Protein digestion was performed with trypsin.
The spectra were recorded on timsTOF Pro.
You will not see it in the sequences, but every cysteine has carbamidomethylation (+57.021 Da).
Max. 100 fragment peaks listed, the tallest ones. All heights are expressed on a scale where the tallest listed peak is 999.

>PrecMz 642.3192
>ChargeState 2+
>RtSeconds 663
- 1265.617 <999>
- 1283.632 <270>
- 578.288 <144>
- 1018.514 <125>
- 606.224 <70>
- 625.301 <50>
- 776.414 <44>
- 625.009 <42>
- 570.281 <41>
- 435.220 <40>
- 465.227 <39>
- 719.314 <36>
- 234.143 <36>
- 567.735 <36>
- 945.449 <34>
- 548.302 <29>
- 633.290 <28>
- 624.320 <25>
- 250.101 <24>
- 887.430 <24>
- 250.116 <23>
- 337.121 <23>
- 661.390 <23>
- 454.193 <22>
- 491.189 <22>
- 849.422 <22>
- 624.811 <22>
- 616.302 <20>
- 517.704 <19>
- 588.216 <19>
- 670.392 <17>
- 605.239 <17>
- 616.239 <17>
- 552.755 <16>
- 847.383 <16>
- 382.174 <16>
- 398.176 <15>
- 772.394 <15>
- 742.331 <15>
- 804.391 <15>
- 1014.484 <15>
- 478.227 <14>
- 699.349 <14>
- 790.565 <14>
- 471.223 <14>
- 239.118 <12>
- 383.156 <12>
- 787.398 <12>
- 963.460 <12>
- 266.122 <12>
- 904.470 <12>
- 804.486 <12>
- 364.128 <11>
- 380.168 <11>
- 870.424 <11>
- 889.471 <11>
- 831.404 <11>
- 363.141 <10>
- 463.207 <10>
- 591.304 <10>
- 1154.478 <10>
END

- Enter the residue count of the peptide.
  A total of 11 residues.

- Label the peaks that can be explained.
  234.143: y(2)+
266.122: b(2)+
363.141: b(3)-NH3+
380.168: b(3)+
435.220: y(4)+
548.302: y(5)+
578.288: y(10)++
605.239: b(5)-H2O+
606.224: b(5)-NH3+
661.390: y(6)+
719.314: b(6)-NH3+
776.414: y(7)+
831.404: b(7)-H2O+
849.422: b(7)+
887.430: y(8)-NH3+
904.470: y(8)+
945.449: b(8)-H2O+
963.460: b(8)+
1018.514: y(9)+
1283.632: precursor+

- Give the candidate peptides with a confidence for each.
  1. QHNQDLINSSK (confidence 99%)

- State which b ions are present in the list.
  b2, b3, b7 and b8.

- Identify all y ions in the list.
  y2, y4, y5, y6, y7, y8, y9 and y10.

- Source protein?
  Chemotaxis protein MotB (SAMN05444388_11065, A0A1M5SNU0), residues 63 to 73; the same sequence is also encoded elsewhere (other genes: 1).

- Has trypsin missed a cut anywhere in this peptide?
  Zero missed sites.